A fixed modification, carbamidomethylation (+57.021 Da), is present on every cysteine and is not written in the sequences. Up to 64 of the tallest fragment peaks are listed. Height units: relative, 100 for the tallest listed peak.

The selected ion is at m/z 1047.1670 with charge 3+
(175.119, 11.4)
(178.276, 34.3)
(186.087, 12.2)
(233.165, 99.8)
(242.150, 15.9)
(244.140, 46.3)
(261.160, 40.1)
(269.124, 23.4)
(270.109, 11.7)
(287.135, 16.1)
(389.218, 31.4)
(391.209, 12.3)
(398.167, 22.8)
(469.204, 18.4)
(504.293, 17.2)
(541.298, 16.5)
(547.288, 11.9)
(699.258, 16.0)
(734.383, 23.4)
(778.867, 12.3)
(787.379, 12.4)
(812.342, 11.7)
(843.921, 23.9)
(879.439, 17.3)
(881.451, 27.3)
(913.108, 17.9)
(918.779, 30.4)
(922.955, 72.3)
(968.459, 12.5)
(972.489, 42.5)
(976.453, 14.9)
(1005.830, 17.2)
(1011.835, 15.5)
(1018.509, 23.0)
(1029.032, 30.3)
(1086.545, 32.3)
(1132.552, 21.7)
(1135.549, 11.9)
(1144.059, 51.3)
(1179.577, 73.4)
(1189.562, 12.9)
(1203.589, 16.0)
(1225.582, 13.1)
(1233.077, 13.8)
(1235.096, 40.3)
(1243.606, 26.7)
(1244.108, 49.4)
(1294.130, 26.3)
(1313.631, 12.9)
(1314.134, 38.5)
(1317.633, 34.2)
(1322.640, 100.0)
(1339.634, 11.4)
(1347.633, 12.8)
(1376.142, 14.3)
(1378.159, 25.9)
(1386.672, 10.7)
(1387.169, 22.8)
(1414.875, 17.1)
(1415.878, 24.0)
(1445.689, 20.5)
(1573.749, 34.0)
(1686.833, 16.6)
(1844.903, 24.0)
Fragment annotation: no assignments
Best hit: not identified

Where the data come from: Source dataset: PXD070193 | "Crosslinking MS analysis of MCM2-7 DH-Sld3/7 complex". Sample source (organism): Saccharomyces cerevisiae. Conditions of this sample: run type: fraction series; material: purified MCM2-7 double hexamer-Sld3/Sld7 protein complex; treatment: BS3 crosslinking; dose: 5 mM BS3; extract: tryptic peptides, size exclusion enriched crosslinked peptides; fraction: SEC fraction 8. Proteins were proteolysed with trypsin. Instrument: Orbitrap Fusion Lumos.